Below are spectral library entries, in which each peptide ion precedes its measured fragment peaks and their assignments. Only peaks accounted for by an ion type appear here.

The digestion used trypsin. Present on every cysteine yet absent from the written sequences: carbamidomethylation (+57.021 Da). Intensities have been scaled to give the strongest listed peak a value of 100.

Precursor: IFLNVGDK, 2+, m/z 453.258
86.095[100] (imm(L/I))
129.099[15] (y1-H2O)
130.084[11] (y1-NH3)
186.120[19] (internal NV-CO)
200.135[9] (internal LN-CO)
214.117[12] (internal NV)
228.130[22] (internal LN)
233.161[65] (a2)
244.129[9] (y2-H2O)
261.157[30] (b2)
262.136[23] (y2)
319.159[60] (y3)
375.198[16] (internal FLN)
386.169[5] (internal NVGD)
418.228[40] (y4)
474.271[5] (internal FLNV)
515.247[14] (y5-NH3)
532.274[23] (y5)
627.338[2] (b6-NH3)
645.361[58] (y6)
775.416[4] (y7-NH3)
792.441[35] (y7)
P(correct): 99%

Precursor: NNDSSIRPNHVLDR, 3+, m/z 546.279
175.115[100] (y1)
229.101[33] (b2)
349.167[83] (internal PNH)
403.241[68] (y3)
502.304[67] (y4)
603.862[50] (y10++)
638.862[33] (y11-NH3++)
647.373[33] (y11++)
850.461[67] (y7)
1189.694[33] (y10-NH3)
1234.645[50] (b11)
P(correct): 99%